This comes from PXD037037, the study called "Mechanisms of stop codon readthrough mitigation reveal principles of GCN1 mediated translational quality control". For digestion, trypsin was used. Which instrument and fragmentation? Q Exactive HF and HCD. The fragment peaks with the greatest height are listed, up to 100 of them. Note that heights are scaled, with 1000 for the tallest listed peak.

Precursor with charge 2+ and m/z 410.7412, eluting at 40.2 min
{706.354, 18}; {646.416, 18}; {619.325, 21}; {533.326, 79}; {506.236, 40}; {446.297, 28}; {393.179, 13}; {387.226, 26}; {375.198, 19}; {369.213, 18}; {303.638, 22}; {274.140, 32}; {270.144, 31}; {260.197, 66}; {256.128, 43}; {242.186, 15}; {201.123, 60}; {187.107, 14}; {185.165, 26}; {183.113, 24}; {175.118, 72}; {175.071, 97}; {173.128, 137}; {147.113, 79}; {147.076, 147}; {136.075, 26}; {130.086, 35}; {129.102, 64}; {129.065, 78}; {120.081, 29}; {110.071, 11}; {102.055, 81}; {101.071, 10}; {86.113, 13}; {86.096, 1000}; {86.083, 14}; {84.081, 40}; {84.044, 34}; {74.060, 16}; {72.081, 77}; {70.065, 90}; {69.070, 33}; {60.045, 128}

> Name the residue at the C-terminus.
Lysine (K).

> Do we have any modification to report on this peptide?
No, none.

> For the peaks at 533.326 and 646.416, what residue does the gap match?
gap=113.090; residue=leucine or isoleucine (L/I); residue mass=113.084

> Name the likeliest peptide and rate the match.
SSISSVLK
Estimated probability: 99%

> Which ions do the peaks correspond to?
60.045 a(1), 72.081 immonium V, 84.081 immonium K-NH3, 86.096 immonium L/I, 129.102 y(1)-H2O, 130.086 y(1)-NH3, 147.076 a(2), 147.113 y(1), 173.128 int SI-CO, 175.071 b(2), 183.113 int SI-H2O, 187.107 int SV, 201.123 int SI, 242.186 y(2)-H2O, 256.128 int SSV-H2O, 260.197 y(2), 270.144 b(3)-H2O, 274.140 int SSV, 387.226 int ISSV, 446.297 y(4), 533.326 y(5), 646.416 y(6)

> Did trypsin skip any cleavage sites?
The peptide contains none.

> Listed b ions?
b2.

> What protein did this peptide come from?
RNA-binding protein FXR1 (FXR1, P51114, Homo sapiens), residues 463 to 470 (not unique: other genes encoding it, 1).

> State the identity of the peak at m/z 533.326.
The signal at m/z 533.326 corresponds to y(5), namely the last 5 residues (SSVLK), charge 1+.